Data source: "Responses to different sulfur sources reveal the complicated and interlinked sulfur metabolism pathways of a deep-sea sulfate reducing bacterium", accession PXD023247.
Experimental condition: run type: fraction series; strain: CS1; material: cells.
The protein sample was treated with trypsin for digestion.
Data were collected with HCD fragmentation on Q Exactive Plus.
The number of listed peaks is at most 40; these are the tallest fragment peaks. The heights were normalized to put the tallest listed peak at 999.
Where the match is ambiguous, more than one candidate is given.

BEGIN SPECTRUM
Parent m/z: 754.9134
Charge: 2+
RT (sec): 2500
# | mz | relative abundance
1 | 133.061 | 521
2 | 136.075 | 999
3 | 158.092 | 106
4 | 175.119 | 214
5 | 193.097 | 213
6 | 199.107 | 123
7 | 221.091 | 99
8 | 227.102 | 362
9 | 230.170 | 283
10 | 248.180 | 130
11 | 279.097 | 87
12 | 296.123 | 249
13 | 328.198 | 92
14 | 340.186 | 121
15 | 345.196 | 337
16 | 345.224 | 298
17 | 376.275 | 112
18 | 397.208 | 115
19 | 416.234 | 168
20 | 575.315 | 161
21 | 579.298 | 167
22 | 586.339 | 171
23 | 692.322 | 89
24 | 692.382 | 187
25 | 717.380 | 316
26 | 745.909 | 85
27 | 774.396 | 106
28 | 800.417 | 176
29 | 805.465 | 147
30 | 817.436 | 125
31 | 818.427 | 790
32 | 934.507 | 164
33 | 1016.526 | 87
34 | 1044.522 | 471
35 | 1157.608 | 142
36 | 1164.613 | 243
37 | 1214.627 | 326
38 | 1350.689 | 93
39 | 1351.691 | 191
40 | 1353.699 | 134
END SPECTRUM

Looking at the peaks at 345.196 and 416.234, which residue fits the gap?
The residue mass of alanine (A) is 71.037, which matches the gap of 71.038.

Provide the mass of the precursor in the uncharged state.
The m/z less the proton mass (1.00728), all multiplied by 2, is 1507.812 Da.

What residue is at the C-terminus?
Arginine, symbol R.

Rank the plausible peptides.
[+229.1629]-DAYLLETELGR
Assignment confidence: 0.99

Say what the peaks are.
imm. Y 136.08
y1-NH3 158.09
y1 175.12
cleaved tag 230.17
y3-NH3 328.20
b1 345.20
y3 345.22
b2 416.23
y5 575.32
b3 579.30
b4 692.38
parent-H2O++ 745.91
y7-NH3 800.42
b5 805.47
y7 817.44
b6 934.51